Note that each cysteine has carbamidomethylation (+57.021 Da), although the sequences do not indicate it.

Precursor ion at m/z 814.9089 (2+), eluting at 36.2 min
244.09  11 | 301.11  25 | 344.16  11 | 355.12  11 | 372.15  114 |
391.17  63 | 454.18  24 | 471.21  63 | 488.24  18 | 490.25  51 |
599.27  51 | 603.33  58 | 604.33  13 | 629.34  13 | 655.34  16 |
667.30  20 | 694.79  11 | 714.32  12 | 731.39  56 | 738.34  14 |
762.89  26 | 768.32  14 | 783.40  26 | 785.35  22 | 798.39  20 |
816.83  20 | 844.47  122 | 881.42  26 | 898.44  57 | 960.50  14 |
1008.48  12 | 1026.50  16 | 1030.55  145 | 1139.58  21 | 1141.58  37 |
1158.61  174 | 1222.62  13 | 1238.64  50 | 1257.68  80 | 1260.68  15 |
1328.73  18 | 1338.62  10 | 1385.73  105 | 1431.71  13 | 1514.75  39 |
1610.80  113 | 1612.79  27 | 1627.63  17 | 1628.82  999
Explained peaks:
- 244.09: b2
- 301.11: b3
- 344.16: a4
- 355.12: b4-17
- 372.15: b4
- 391.17: y3
- 454.18: b5-17
- 471.21: b5
- 490.25: y4
- 599.27: b6
- 603.33: y5
- 629.34: y10^2+
- 731.39: y6
- 768.32: b7-17
- 785.35: b7
- 844.47: y7
- 881.42: b8-17
- 898.44: b8
- 1008.48: b9-18
- 1026.50: b9
- 1030.55: y8
- 1139.58: b10
- 1141.58: y9-17
- 1158.61: y9
- 1238.64: b11
- 1257.68: y10
- 1328.73: y11
- 1385.73: y12
- 1514.75: y13
- 1628.82: precursor
Peptide candidates:
  NEGAVQWLQLVDEK	very strong
Modifications: none
Chemical formula: C72H113N19O24
Mass error: -10.6 ppm
Precursor neutral mass: 1627.803 Da

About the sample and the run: The sample material stems from Periconia digitata. Sample conditions: strain: Y3 (CNCM I-4278); material: mycelium. Digestion protease: trypsin. Instrument for these spectra: timsTOF Pro.